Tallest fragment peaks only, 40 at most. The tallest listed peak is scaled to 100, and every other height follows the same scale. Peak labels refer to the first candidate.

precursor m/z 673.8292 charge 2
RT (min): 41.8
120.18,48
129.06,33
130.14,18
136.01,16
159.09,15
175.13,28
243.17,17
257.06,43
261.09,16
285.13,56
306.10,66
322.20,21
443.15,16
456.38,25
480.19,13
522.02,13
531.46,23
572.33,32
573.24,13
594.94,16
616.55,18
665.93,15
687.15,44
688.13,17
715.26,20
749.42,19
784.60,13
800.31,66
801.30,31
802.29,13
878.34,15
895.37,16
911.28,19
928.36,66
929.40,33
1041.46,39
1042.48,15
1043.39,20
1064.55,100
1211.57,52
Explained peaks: y1 +R = 175.13; y3 +HM = 443.15; y4 +E = 572.33; y5 +D = 687.15; y6 +I = 800.31; y7 +Q = 928.36; y8 +L = 1041.46; y9(2+) +F = 594.94; b2 +TG = 159.09; y7-NH3 = 911.28; y2 or b3 = 306.10; F immonium = 120.18; y4 13C = 573.24; y5 13C = 688.13; y6 13C = 801.30; y7 13C = 929.40; y8 13C = 1042.48
Putative peptide: TGFLQIDEHMR
How sure: firm, 99%
Formula: C58H91N17O18S
Monoisotopic mass: 1345.6449 Da
Precursor mass error: -0.8 ppm
Bonds covered: 8 of 10
Observed mass: 1345.644 Da
Residues whose order the peaks leave open: T1-G2, H9-M10

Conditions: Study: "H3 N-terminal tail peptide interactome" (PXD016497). Sample organism: Xenopus laevis. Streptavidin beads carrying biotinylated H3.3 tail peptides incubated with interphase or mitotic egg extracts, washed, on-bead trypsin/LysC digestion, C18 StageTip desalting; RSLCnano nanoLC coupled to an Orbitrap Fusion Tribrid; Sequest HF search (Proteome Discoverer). The sample: material: egg extract; extract: biotinylated H3.3 N-terminal tail peptide pull-down, streptavidin beads. Cleavage enzyme: trypsin. How were the ions fragmented? By HCD. Expect fragment mass errors of up to 0.5 m/z.